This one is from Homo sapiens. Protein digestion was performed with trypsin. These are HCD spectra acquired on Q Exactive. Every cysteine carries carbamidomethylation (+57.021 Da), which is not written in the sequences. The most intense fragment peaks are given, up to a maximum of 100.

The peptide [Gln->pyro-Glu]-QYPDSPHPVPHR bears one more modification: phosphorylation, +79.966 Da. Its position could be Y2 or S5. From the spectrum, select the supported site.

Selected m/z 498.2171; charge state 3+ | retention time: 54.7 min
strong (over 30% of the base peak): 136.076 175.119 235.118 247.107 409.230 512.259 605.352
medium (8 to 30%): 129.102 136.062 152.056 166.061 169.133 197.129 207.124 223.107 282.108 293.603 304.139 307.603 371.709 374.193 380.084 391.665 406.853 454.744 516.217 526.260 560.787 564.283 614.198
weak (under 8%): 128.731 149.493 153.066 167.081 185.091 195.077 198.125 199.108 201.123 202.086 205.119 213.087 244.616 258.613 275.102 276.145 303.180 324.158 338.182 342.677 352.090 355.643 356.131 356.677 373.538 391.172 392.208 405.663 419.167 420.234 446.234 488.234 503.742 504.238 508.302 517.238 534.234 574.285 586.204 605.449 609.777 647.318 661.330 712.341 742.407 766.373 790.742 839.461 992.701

The evidence from b2 at 275.102 and y10 2+ at 609.777 fits S5 and not Y2. [Gln->pyro-Glu]-QYPDS[Phospho]PHPVPHR, modified at S5.

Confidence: secure
Identified fragments: 136.076 = Y immonium, 169.133 = int PV-CO, 175.119 = y1, 185.091 = int PD-CO, 197.129 = int PV, 205.119 = y3 2+, 207.124 = int PH-CO, 213.087 = int PD, 235.118 = int PH, 247.107 = a2, 275.102 = b2, 303.180 = y5 2+, 371.709 = y6 2+, 380.084 = int PDS[Phospho], 392.208 = y3-NH3, 406.853 = y10 3+, 409.230 = y3, 420.234 = y7 2+, 454.744 = y8-H3PO4 2+, 508.302 = y4, 512.259 = y9-H3PO4 2+, 560.787 = y10-H3PO4 2+, 605.352 = y5, 609.777 = y10 2+, 614.198 = int PDS[Phospho]PH, 742.407 = y6, 839.461 = y7